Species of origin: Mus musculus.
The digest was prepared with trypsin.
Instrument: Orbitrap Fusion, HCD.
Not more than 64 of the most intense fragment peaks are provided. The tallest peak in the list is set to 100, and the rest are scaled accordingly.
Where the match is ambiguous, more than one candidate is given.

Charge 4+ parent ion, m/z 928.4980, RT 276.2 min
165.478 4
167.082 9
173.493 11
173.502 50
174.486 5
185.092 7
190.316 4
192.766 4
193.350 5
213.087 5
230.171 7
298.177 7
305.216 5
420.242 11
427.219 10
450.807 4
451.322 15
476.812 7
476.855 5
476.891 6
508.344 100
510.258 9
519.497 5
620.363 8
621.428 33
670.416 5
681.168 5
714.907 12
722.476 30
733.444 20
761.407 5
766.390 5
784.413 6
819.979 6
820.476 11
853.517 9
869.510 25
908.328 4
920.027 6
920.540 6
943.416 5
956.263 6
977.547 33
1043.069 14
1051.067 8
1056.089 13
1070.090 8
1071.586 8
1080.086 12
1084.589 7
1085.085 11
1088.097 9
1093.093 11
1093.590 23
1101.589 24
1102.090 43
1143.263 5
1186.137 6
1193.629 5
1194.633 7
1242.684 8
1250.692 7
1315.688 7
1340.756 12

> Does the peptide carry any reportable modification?
Yes, record a TMTpro tag on the N-terminus, oxidation on M16 and a TMTpro tag on K28.

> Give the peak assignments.
  167.082 internal PS-H2O
  185.092 internal PS
  298.177 internal PSL
  305.216 intact tag
  420.242 b1
  427.219 internal PSLE
  451.322 y1
  508.344 y2
  620.363 b3
  621.428 y3
  714.907 b10^2+
  722.476 y4
  733.444 b4
  819.979 b12^2+
  820.476 b12^2+ M+1
  853.517 y5
  869.510 b13^2+
  920.027 b14^2+
  977.547 b15^2+
  1051.067 b16^2+
  1101.589 b17^2+
  1102.090 b17^2+ M+1
  1193.629 b19^2+
  1194.633 y8-H2O

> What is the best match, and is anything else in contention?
{"[+304.2071]-DVTLPLEAERPLVTDM[+15.9949]TPSLETEMTLGK[+304.2071]": 0.98}

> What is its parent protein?
Microtubule-associated protein 4 (Map4, P27546), residues 431 to 458.

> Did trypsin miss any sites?
No, none.

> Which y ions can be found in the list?
y1, y2, y3, y4 and y5.

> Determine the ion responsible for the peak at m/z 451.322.
The ion y1 accounts for m/z 451.322: the last residue (K), charge 1+.